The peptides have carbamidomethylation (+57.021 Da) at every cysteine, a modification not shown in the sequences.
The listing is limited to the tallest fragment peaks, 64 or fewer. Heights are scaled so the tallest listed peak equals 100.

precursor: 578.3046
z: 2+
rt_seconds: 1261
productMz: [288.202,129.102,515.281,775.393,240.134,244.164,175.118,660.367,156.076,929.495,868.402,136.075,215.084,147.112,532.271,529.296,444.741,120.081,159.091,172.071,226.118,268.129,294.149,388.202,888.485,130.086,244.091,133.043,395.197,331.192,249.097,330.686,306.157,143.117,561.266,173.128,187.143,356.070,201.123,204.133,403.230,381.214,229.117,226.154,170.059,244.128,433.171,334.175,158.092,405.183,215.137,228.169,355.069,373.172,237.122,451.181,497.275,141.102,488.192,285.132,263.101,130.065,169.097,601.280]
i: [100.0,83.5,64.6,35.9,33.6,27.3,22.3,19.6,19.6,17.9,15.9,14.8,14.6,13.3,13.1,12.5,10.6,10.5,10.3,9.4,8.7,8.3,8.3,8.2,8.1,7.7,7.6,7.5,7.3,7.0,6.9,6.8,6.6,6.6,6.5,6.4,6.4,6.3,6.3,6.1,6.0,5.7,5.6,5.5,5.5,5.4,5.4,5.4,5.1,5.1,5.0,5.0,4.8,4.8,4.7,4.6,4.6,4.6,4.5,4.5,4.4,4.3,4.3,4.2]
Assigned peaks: y1 +R = 175.118; y2 +L = 288.202; y3 +D = 403.230; y4 +E = 532.271; y5 +K = 660.367; y5++ = 330.686; y6 +D = 775.393; y6++ = 388.202; y7 +I = 888.485; y7++ = 444.741; b3 +D(-h2o)GI = 268.129; b4 +I = 381.214; b8 = 868.402; y1-NH3 = 158.092; a3 = 240.134; internal DKE = 373.172
Suggested sequence: D(-h2o)GIIDKEDLR - 0.85
Molecular formula: C49H82N14O18 | Precursor mass error: +1.3 ppm | Share of listed intensity explained: 37% | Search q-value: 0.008 | Neutral mass: 1154.595 Da

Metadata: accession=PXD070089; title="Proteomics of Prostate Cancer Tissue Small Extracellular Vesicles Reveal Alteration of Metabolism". The biological material was derived from Mus musculus. Sample details: material: prostate tissue small extracellular vesicles; extract: ultracentrifugation with iodixanol density cushion. The peptides come from proteins digested with trypsin. Run on Q Exactive HF, fragmented with HCD.